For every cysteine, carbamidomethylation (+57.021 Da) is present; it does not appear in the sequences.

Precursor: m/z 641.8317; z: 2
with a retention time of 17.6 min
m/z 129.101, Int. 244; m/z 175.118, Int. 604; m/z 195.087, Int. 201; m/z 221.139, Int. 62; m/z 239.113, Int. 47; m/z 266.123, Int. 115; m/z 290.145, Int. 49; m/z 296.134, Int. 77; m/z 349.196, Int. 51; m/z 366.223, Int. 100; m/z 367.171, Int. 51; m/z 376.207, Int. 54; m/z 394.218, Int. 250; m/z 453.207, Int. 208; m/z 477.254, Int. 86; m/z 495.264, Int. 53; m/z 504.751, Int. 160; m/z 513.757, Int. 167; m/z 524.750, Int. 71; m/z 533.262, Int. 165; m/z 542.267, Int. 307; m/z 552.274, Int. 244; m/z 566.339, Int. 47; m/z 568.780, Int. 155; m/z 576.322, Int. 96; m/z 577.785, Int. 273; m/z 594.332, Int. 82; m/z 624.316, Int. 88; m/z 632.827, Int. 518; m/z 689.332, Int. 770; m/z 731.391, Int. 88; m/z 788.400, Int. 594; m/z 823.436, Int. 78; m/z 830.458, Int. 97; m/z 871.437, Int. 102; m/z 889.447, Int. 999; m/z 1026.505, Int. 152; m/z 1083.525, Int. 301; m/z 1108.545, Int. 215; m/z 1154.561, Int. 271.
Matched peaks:
  175.12 y1 +R
  290.15 y2 +D
  453.21 y3 +Y
  552.27 y4 +V
  689.33 y5 +H
  788.40 y6 +V
  889.45 y7 +T
  1026.51 y8 +H
  513.76 y8++
  1083.53 y9 +G
  542.27 y9++
  1154.56 y10 +A
  577.79 y10++
  394.22 b4
  495.26 b5 +T
  594.33 b6 +V
  731.39 b7 +H
  830.46 b8 +V
  1108.55 b10 +YD
  871.44 y7-H2O
  504.75 y8-H2O++
  533.26 y9-H2O++
  568.78 y10-H2O++
  376.21 b4-H2O
  477.25 b5-H2O
  576.32 b6-H2O
  366.22 a4
  566.34 a6
  632.83 prec-H2O++
  195.09 int. GH
  239.11 int. HT
  266.12 int. AGH
  296.13 int. GHT
  367.17 int. AGHT
Possible identities:
#1 KAGHTVHVYDR - 99%
Modified residues: none | Chemical formula: C56H87N19O16 | Precursor error: -7.0 ppm | Backbone bonds with an ion: 10 of 10 | Source protein: Kynurenine 3-monooxygenase (kmo, A5FMP6) | Residues: 25-35 | Taxon: Flavobacterium johnsoniae

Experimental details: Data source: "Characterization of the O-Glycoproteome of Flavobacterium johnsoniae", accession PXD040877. Sample source (organism): Flavobacterium johnsoniae UW101. Sample conditions: strain: UW101; material: soluble fraction; extract: SDS-PAGE gel bands, trypsin digest. The protease here was trypsin. Spectra from Orbitrap Fusion Lumos.